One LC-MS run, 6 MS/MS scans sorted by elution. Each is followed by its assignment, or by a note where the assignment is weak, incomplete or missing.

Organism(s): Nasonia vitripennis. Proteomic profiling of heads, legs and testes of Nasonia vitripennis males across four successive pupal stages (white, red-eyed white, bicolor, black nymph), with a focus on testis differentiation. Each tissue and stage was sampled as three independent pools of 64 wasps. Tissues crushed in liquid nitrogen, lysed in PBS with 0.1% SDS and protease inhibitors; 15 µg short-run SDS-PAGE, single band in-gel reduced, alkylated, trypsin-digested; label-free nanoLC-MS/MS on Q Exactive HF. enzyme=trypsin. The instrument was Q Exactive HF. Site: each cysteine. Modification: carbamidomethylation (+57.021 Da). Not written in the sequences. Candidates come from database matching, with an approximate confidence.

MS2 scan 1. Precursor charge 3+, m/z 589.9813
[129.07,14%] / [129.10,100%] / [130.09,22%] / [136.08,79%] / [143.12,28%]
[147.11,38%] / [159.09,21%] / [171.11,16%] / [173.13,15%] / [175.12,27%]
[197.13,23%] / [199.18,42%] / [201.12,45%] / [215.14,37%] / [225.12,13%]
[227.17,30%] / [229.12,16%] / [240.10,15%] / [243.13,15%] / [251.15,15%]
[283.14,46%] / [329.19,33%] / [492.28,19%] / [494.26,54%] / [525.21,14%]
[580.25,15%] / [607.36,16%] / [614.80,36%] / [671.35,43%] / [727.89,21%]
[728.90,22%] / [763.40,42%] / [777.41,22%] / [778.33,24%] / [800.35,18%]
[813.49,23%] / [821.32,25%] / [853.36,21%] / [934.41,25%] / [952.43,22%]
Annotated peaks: 175.12 [y1], 215.14 [a2], 225.12 [b2-18], 243.13 [b2], 329.19 [y3], 614.80 [y11^2], 671.35 [y12^2], 727.89 [y13^2], 763.40 [y14^2]
Putative IDs: {"ELALLNGTLRENDGPR": "90%"}

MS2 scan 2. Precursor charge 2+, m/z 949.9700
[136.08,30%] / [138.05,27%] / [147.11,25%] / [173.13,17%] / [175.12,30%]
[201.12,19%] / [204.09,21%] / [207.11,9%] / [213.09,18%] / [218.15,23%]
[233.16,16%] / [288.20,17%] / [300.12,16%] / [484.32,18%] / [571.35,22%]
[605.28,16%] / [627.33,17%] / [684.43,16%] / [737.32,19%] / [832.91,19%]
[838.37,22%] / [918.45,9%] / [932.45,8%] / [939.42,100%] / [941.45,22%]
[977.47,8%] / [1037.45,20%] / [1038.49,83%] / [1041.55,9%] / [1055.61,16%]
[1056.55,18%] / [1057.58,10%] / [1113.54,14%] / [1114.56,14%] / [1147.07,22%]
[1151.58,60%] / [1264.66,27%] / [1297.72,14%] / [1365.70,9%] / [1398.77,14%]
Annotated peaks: 147.11 [y1], 201.12 [y2-17], 207.11 [a2], 213.09 [internal-PD], 218.15 [y2], 300.12 [internal-SPD], 627.33 [internal-PDSTLL], 737.32 [y7], 832.91 [y16^2], 838.37 [y8], 939.42 [y9], 941.45 [p-17^2], 1038.49 [y10], 1151.58 [y11], 1264.66 [y12], 1365.70 [y13]
Putative IDs: {"FSPDSTLLVTTSSDETAK": "99%"}

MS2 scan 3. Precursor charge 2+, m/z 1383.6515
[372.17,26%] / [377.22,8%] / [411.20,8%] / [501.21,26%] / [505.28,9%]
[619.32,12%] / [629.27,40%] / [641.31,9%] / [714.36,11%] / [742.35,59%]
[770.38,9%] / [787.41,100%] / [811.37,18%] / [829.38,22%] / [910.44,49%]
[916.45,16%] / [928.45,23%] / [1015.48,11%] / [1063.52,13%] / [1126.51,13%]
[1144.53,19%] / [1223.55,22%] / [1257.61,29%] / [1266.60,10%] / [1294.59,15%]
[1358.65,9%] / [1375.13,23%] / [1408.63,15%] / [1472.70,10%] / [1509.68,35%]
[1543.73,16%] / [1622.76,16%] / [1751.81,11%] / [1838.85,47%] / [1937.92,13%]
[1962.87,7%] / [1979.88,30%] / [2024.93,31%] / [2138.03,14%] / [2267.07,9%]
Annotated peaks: 372.17 [b3], 377.22 [y3], 411.20 [internal-PANQ], 501.21 [b4], 505.28 [y4], 619.32 [y5], 629.27 [b5], 641.31 [internal-PANQMV], 714.36 [a6], 742.35 [b6], 770.38 [y7-17], 787.41 [y7], 811.37 [b7-18], 829.38 [b7], 910.44 [b8-18], 916.45 [y8], 928.45 [b8], 1015.48 [b9], 1063.52 [y9], 1126.51 [b10-18], 1144.53 [b10], 1223.55 [y10], 1257.61 [b11], 1266.60 [y22^2], 1294.59 [y11], 1358.65 [b12], 1375.13 [p-17^2], 1408.63 [y12], 1472.70 [b13], 1509.68 [y13], 1543.73 [b14], 1622.76 [y14], 1751.81 [y15], 1838.85 [y16], 1937.92 [y17], 1979.88 [b17], 2024.93 [y18], 2138.03 [y19]
Putative IDs: {"AYHEQLSVSEITNACFEPANQMVK": "99%"}

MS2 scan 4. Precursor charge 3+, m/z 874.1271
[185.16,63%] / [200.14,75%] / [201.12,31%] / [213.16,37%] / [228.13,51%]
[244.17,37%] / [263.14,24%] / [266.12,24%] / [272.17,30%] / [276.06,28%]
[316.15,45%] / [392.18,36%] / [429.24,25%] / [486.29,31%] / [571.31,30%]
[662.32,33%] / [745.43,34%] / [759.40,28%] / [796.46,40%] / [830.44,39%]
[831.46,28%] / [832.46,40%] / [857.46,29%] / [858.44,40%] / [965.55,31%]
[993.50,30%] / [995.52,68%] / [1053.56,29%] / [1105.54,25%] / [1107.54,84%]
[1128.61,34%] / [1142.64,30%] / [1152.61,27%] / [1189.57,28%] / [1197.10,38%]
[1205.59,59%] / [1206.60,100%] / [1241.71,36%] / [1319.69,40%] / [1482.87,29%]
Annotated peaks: 200.14 [a2], 228.13 [b2], 244.17 [y2], 745.43 [y6], 832.46 [y7], 995.52 [y8]
Putative IDs: {"NIVEAAAVRDITDASVYSPYQLPK": "60%", "another sequence or form": "40%"}

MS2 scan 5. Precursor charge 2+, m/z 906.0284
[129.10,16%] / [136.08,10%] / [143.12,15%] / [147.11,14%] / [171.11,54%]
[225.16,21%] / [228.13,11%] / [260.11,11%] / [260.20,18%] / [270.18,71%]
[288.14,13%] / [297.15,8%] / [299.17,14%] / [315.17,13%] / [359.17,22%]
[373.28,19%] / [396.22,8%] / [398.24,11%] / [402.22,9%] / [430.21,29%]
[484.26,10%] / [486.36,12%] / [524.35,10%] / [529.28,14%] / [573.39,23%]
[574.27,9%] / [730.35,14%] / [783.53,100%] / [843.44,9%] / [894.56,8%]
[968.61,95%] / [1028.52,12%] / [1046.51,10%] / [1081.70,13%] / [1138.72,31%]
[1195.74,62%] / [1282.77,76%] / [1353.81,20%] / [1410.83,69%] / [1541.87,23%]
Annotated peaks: 129.10 [y1-18], 143.12 [a2], 147.11 [y1], 171.11 [b2], 228.13 [internal-GGI], 260.11 [internal-MGA], 260.20 [y2], 270.18 [b3], 288.14 [internal-VMG], 299.17 [internal-IGQ], 315.17 [internal-SGGI], 359.17 [internal-AVMG], 373.28 [y3], 396.22 [internal-IGQP], 486.36 [y4], 529.28 [b6], 573.39 [y5], 730.35 [b9], 783.53 [y7], 843.44 [b10], 894.56 [y8-17], 968.61 [y9], 1028.52 [b12], 1081.70 [y10], 1138.72 [y11], 1195.74 [y12], 1282.77 [y13], 1353.81 [y14], 1410.83 [y15], 1541.87 [y16]
Putative IDs: {"VAVMGASGGIGQPLSLLLK": "99%"}

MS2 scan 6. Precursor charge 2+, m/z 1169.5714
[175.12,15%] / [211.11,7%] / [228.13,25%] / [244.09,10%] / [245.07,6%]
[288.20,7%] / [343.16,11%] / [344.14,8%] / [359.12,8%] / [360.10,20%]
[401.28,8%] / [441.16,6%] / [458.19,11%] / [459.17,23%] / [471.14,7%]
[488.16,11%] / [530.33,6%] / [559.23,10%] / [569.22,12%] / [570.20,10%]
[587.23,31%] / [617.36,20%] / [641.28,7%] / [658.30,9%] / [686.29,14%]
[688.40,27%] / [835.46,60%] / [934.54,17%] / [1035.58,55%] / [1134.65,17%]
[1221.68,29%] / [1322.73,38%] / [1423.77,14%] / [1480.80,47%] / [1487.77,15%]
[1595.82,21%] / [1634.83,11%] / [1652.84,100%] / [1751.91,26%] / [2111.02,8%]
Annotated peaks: 175.12 [y1], 211.11 [b2-17], 228.13 [b2], 244.09 [internal-QD], 245.07 [internal-DE], 288.20 [y2], 343.16 [b3], 344.14 [internal-DEV], 359.12 [internal-QDD], 360.10 [internal-DDE], 401.28 [y3], 441.16 [b4-17], 458.19 [b4], 459.17 [internal-DDEV], 488.16 [internal-QDDE], 530.33 [y4], 559.23 [a5], 569.22 [b5-18], 570.20 [b5-17], 587.23 [b5], 617.36 [y5], 658.30 [a6], 686.29 [b6], 688.40 [y6], 835.46 [y7], 934.54 [y8], 1035.58 [y9], 1134.65 [y10], 1221.68 [y11], 1322.73 [y12], 1423.77 [y13], 1480.80 [y14], 1595.82 [y15], 1634.83 [y16-18], 1652.84 [y16], 1751.91 [y17], 2111.02 [y20]
Putative IDs: {"VQDDEVGDGTTSVTVFASELLR": "99%"}